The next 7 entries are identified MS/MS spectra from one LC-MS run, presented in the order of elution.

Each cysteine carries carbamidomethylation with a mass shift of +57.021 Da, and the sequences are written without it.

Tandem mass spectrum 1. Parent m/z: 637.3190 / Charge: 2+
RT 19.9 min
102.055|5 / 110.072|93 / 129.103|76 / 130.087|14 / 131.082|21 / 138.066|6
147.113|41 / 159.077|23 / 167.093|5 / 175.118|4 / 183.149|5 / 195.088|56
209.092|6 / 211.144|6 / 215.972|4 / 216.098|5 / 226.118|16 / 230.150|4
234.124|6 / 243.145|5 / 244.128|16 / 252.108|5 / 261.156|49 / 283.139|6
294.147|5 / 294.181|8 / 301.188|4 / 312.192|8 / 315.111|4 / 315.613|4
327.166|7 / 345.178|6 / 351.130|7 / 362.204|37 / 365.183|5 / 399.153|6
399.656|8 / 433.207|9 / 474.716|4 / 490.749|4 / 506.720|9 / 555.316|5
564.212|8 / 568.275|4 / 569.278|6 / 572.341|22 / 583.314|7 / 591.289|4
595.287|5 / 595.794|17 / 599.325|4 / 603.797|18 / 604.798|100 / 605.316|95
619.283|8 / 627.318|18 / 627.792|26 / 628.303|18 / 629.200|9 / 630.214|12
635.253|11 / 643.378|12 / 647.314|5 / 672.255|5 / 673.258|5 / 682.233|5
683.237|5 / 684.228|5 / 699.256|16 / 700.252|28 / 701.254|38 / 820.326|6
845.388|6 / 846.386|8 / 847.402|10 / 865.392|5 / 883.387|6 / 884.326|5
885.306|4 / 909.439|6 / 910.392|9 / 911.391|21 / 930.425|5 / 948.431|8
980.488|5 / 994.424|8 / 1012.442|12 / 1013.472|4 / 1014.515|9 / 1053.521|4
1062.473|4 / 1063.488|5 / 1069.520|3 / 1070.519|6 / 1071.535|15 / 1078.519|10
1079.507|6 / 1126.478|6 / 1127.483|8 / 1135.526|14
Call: RDLQNPGQAM(ox)K [fairly confident, 90%]
PTMs: oxidation on M10
Share of listed intensity explained: 23%
Bonds covered: 4 of 10
Protein match: Uncharacterized protein (Esi_0308_0008, D7FWL1)
Neutral mass: 1272.623 Da
Matched peaks: y1-H2O 129.103 | y1-NH3 130.087 | y1 147.113 | y2-CH4SO 230.150 | y2 294.147 | y3-CH4SO 301.188 | y3 365.183 | b9^2 490.749 | y6-CH4SO 583.314 | a5 599.325 | prec-CH4SO^2 605.316 | b5 627.318 | prec-H2O^2 628.303 | y6 647.314 | b8 909.439 | b9 980.488
Another precursor seems to contribute: HGGM(ox)NDAPLTNK/2 at m/z 635.80, with b2 195.088 | b3 252.108 | y2 261.156 | y3 362.204 | y5 572.341 | y6 643.378

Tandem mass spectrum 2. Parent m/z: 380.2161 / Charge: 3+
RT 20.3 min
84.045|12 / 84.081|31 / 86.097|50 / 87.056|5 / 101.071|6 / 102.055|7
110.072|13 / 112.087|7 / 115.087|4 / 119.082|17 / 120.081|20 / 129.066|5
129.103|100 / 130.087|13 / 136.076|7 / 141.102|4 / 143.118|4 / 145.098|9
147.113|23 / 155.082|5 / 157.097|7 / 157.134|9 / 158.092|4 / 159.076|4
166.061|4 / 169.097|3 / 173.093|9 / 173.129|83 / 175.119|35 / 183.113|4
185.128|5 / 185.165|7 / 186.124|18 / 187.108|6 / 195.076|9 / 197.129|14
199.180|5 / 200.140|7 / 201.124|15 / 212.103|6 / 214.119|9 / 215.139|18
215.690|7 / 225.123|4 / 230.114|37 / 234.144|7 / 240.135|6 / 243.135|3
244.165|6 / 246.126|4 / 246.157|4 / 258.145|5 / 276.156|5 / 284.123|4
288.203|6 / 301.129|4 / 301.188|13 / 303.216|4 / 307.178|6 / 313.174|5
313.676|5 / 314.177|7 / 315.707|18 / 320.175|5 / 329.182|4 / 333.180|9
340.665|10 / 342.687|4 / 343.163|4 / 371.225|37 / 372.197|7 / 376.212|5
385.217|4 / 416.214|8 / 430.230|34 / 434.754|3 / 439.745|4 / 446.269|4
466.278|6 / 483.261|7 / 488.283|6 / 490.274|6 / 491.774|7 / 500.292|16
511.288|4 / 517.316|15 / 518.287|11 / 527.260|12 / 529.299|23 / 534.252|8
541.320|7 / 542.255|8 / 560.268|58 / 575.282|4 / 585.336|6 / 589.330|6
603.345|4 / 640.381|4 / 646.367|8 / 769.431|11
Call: GVNVEVTHRK [confident, 99%]
PTMs: none
Share of listed intensity explained: 23%
Bonds covered: 7 of 9
Protein match: Argonaute 1 (AGO1, D7FQK3)
Neutral mass: 1137.626 Da
Matched peaks: immonium E-H2O 84.045 | immonium K-NH3 84.081 | immonium N 87.056 | immonium E 102.055 | immonium H 110.072 | immonium R-NH3 112.087 | a2 129.103 | y1-NH3 130.087 | y1 147.113 | b2 157.097 | y2 303.216 | y6-H2O^2 376.212 | y6^2 385.217 | y7^2 434.754 | y8-NH3^2 483.261 | y8^2 491.774 | y4 541.320 | y5 640.381 | y6 769.431

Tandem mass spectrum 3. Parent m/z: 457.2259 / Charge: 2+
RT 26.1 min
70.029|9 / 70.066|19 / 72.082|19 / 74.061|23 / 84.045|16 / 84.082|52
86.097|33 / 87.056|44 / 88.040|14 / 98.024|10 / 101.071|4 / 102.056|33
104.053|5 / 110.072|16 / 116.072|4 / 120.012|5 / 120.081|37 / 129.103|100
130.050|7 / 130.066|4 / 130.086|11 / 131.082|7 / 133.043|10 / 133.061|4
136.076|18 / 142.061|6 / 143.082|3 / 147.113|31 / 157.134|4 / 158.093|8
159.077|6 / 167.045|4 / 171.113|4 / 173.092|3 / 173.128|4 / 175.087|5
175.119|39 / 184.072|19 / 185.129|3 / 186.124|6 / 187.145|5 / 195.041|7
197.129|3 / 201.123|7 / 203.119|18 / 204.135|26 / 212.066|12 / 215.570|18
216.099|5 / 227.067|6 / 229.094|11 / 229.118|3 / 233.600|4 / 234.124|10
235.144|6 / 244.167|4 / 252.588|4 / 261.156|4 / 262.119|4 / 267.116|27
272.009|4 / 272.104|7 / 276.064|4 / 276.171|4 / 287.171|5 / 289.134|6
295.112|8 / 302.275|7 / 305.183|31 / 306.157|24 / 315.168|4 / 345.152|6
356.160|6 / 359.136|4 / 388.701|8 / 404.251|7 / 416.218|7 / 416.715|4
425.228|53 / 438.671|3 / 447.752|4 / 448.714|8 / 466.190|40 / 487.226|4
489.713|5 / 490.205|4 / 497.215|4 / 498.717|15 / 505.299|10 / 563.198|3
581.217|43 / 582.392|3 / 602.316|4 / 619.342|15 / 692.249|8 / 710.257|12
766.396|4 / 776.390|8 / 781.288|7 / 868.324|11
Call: M(ox)FNTVTGK [confident, 99%]
PTMs: oxidation on M1
Share of listed intensity explained: 42%
Bonds covered: 6 of 7
Protein match: UDP-glucose 6-dehydrogenase (UGD, D7FGR7)
Neutral mass: 912.437 Da
Matched peaks: immonium V 72.082 | immonium T 74.061 | immonium K-NH3 84.082 | immonium N 87.056 | immonium M 104.053 | immonium F 120.081 | y1-H2O 129.103 | y1-NH3 130.086 | y1 147.113 | y2-H2O 186.124 | y2 204.135 | a2 267.116 | y3-H2O 287.171 | b2 295.112 | y3 305.183 | y4 404.251 | prec-CH4SO^2 425.228 | prec-NH3^2 448.714 | y5 505.299 | y6-NH3 602.316 | y6 619.342

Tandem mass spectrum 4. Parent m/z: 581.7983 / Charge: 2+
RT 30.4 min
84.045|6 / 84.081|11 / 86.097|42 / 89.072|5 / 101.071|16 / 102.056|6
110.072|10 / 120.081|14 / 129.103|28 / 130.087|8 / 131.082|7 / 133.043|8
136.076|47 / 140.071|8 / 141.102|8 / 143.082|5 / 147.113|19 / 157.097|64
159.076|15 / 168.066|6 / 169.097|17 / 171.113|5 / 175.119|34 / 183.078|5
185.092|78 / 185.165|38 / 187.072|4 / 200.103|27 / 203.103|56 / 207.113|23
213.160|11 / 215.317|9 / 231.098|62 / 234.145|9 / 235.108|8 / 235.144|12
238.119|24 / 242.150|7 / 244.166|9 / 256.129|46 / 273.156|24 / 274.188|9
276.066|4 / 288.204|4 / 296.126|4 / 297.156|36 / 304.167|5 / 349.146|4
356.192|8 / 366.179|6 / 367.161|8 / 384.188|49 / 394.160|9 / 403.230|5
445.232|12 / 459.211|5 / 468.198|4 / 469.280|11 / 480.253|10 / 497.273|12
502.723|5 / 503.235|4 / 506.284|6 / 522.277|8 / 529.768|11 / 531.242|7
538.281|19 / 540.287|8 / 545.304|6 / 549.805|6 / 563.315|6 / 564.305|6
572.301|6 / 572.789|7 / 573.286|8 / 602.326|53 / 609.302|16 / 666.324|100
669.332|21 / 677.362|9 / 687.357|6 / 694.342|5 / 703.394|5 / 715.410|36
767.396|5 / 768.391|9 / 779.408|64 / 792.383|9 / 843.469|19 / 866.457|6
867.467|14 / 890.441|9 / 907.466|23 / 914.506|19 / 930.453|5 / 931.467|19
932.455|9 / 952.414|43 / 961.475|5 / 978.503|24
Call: SPAQLGSTM(ox)VR [confident, 99%]
PTMs: oxidation on M9
Share of listed intensity explained: 56%
Bonds covered: 8 of 10
Protein match: Succinate--CoA ligase [ADP-forming] subunit alpha, mitochondrial (SUCA, D7FJ40)
Neutral mass: 1161.582 Da
Matched peaks: immonium Q-NH3 84.045 | immonium L/I 86.097 | immonium Q 101.071 | internal PA-CO 141.102 | a2 157.097 | internal PA 169.097 | internal LG 171.113 | y1 175.119 | b2 185.092 | internal AQ 200.103 | b3-H2O 238.119 | internal QL 242.150 | b3 256.129 | y2 274.188 | internal PAQ 297.156 | a4 356.192 | b4-H2O 366.179 | b4-NH3 367.161 | b4 384.188 | y8-H2O^2 445.232 | a5 469.280 | b5 497.273 | y10-CH4SO^2 506.284 | y10-NH3^2 529.768 | y10^2 538.281 | y5-CH4SO 545.304 | prec-H2O^2 572.789 | prec-NH3^2 573.286 | y6-CH4SO 602.326 | y5 609.302 | y6 666.324 | y7-CH4SO 715.410 | y7 779.408 | y8-CH4SO 843.469 | y8-NH3 890.441 | y8 907.466 | y9-CH4SO 914.506 | y9-NH3 961.475 | y9 978.503
Another precursor seems to contribute: IVCDNTLSSR/2 at m/z 582.79, with b2 213.160 | y5 563.315 | y6 677.362 | y7 792.383 | y8 952.414

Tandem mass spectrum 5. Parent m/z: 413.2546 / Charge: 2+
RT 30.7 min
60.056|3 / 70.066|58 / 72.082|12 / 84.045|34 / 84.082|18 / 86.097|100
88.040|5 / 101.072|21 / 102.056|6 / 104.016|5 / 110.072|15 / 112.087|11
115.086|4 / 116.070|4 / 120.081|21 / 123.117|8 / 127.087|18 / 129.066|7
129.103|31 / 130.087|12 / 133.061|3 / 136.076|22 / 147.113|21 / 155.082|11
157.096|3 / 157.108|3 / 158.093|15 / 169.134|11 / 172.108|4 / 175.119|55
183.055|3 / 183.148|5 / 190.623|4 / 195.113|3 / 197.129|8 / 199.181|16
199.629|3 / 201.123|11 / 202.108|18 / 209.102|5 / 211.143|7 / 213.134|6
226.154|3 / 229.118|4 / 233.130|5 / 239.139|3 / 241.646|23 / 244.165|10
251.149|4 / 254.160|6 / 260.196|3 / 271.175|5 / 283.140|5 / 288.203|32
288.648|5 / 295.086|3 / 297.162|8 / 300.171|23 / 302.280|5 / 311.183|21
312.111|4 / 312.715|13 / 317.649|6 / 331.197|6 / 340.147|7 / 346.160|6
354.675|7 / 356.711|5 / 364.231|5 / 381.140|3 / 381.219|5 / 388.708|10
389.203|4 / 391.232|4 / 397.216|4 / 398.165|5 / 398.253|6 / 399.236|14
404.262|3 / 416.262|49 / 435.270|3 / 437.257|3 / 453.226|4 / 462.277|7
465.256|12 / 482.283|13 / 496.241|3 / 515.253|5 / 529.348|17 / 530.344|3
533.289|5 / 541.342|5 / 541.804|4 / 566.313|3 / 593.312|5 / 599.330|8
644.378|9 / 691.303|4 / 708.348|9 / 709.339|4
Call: LLHAMLK [confident, 99%]
PTMs: none
Share of listed intensity explained: 26%
Bonds covered: 6 of 6
Protein match: Uroporphyrinogen decarboxylase (UROD2, D8LH56)
Neutral mass: 824.495 Da
Matched peaks: immonium K-NH3 84.082 | immonium L/I 86.097 | immonium H 110.072 | y1-H2O 129.103 | y1-NH3 130.087 | y1 147.113 | a2 199.181 | y2 260.196 | y5^2 300.171 | b6-H2O^2 331.197 | y6^2 356.711 | b3 364.231 | y3 391.232 | b4 435.270 | internal LHAM 453.226 | y4 462.277 | b5 566.313 | y5 599.330
Another precursor seems to contribute: GPRPGQDLQLR/3 at m/z 412.90, with b2 155.082 | y1 175.119 | y2 288.203 | b3 311.183 | y3 416.262 | b5 465.256 | y4 529.348 | b6 593.312

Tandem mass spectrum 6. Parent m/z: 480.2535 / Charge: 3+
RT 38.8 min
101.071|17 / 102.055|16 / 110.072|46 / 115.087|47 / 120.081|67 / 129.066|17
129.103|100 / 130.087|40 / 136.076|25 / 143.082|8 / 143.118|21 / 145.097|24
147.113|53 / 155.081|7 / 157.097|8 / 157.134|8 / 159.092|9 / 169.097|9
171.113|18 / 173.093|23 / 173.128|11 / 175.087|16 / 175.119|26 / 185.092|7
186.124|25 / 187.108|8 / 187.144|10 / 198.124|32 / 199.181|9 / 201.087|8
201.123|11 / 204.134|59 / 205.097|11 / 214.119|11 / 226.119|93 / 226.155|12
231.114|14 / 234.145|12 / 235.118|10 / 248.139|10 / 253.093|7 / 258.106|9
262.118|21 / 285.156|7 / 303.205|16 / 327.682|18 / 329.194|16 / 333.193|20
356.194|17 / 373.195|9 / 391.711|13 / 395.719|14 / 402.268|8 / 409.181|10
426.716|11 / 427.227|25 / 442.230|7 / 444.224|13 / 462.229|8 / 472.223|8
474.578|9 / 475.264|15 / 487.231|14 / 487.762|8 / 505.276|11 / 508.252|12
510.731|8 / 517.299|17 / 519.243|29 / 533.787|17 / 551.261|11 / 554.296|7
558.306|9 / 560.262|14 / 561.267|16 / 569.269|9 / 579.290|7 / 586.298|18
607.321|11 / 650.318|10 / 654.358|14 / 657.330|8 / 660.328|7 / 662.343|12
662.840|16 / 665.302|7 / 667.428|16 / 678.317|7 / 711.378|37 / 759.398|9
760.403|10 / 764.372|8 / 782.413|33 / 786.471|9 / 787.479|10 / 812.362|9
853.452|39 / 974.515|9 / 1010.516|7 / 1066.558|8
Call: PQFGGVAAGHDVVGK [confident, 99%]
PTMs: none
Share of listed intensity explained: 66%
Bonds covered: 13 of 14
Protein match: Cellulose synthase (UDP-forming), family GT2 (Esi_0004_0105, D8LMC3)
Neutral mass: 1437.739 Da
Matched peaks: immonium Q 101.071 | immonium H 110.072 | internal AA-CO 115.087 | immonium F 120.081 | internal AG 129.066 | y1-H2O 129.103 | y1-NH3 130.087 | internal AA 143.082 | internal VA-CO 143.118 | y1 147.113 | internal GV 157.097 | internal VA 171.113 | y2-H2O 186.124 | y2-NH3 187.108 | a2 198.124 | y2 204.134 | internal FG 205.097 | internal GGV 214.119 | b2 226.119 | internal HD 253.093 | internal FGG 262.118 | internal GGVA 285.156 | y3 303.205 | y6^2 327.682 | y7^2 356.194 | y8^2 391.711 | y4 402.268 | internal GHDV 409.181 | y9^2 427.227 | prec-NH3^3 474.578 | b5 487.231 | y11^2 505.276 | b11-NH3^2 510.731 | y5 517.299 | b11^2 519.243 | y12^2 533.787 | a6 558.306 | b12-NH3^2 560.262 | b6-NH3 569.269 | b6 586.298 | y13^2 607.321 | y6 654.358 | b7 657.330 | y14-H2O^2 662.343 | y14-NH3^2 662.840 | y7 711.378 | y8 782.413 | y9 853.452 | y12 1066.558

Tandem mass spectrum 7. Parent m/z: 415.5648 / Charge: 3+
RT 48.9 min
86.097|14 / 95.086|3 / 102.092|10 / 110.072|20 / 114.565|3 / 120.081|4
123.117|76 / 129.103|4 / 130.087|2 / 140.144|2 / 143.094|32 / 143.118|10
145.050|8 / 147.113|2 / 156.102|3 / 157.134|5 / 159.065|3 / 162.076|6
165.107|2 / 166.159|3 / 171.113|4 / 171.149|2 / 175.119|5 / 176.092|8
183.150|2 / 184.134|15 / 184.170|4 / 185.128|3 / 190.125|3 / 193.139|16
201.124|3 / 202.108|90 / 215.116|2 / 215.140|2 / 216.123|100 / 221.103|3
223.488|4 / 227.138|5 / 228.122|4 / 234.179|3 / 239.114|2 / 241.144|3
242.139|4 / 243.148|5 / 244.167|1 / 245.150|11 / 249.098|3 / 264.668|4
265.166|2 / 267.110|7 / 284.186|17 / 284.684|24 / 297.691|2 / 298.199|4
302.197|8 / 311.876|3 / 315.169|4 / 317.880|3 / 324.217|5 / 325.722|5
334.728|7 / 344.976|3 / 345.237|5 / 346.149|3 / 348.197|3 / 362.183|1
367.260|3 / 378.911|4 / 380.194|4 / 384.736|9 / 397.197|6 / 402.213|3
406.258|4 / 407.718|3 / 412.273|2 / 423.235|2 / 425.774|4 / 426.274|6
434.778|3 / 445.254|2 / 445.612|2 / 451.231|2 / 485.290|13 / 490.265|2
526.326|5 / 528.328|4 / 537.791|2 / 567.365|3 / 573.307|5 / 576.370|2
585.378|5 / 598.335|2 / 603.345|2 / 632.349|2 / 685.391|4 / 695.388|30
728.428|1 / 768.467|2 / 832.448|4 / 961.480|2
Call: VALEHPIYFR [fairly confident, 90%]
PTMs: none
Share of listed intensity explained: 13%
Bonds covered: 6 of 9
Protein match: Contains domains for prephenate dehydrogenase and nucleoside-diphosphate-sugar epimerases (TyrA/WcaG, D7FTF3)
Neutral mass: 1243.673 Da
Matched peaks: immonium L/I 86.097 | immonium H 110.072 | immonium F 120.081 | a2 143.118 | b2 171.113 | y1 175.119 | y5^2 348.197 | y8^2 537.791 | y9^2 573.307 | y4 598.335 | y5 695.388 | y6 832.448

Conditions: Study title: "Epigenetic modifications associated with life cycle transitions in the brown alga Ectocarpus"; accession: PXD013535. organism=Ectocarpus siliculosus. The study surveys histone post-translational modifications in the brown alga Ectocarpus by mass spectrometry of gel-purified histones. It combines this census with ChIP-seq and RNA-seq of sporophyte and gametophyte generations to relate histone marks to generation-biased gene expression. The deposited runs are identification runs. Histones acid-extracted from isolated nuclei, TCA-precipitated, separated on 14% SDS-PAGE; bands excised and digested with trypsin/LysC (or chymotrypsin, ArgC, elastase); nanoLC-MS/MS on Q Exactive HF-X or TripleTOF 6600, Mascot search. Conditions of this sample: strain: Ec32; material: histones from isolated nuclei; extract: acid-extracted histones, SDS-PAGE gel band, protease digest. Cleaved with trypsin. Instrument: Q Exactive HF-X; fragmentation: HCD.